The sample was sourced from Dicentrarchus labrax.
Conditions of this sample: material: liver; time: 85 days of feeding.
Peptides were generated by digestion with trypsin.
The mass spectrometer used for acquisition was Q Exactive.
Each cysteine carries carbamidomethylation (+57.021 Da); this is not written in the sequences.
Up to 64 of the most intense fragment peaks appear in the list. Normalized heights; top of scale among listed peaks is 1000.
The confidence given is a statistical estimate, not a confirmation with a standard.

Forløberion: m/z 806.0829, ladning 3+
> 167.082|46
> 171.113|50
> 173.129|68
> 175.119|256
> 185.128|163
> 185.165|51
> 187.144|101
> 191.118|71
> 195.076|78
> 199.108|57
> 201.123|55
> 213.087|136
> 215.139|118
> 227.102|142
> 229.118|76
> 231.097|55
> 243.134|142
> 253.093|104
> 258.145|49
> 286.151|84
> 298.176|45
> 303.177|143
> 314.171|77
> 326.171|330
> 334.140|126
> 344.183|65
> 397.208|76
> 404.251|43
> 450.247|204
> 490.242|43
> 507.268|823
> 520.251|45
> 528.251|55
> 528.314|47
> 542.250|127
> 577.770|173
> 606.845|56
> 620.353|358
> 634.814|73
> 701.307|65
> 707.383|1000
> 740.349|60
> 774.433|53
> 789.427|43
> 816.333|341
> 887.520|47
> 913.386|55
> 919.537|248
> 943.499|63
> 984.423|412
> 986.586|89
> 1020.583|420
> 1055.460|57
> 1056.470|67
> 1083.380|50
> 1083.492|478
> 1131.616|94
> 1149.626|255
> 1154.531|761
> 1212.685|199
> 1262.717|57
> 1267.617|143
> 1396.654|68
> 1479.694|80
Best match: AFDMVHDPAVALETLVSLGFQR
Match confidence: 0.99
Chemical formula: C109H170N28O32S
Theoretical neutral mass: 2415.2257 Da
Bonds covered: 16 of 21
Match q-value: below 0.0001
Taxon: Dicentrarchus labrax
Neutral mass: 2415.227 Da
Interpreted peaks: 171.113 (int(AV)); 173.129 (int(SL-CO)); 175.119 (y1+); 185.128 (int(AL)); 187.144 (int(TL-CO)); 191.118 (a2+); 201.123 (int(SL)); 213.087 (int(DP)); 215.139 (int(TL)); 231.097 (int(ET)); 243.134 (int(LE)); 253.093 (int(HD)); 258.145 (int(SLG)); 286.151 (y2-NH3+); 303.177 (y2+); 314.171 (int(ALE)); 326.171 (int(LET-H2O)); 334.140 (b3+); 344.183 (int(LET)); 450.247 (y3+); 490.242 (y4-NH3+); 507.268 (y4+); 542.250 (b10++); 577.770 (b11++); 620.353 (y5+); 701.307 (b6+); 707.383 (y6+); 740.349 (b14-H2O++); 789.427 (y7-NH3+); 816.333 (b7+); 913.386 (b8+); 919.537 (y8+); 984.423 (b9+); 1020.583 (y9+); 1083.492 (b10+); 1131.616 (y10-H2O+); 1149.626 (y10+); 1154.531 (b11+); 1262.717 (y11+); 1267.617 (b12+); 1396.654 (b13+); 1479.694 (b14-H2O+)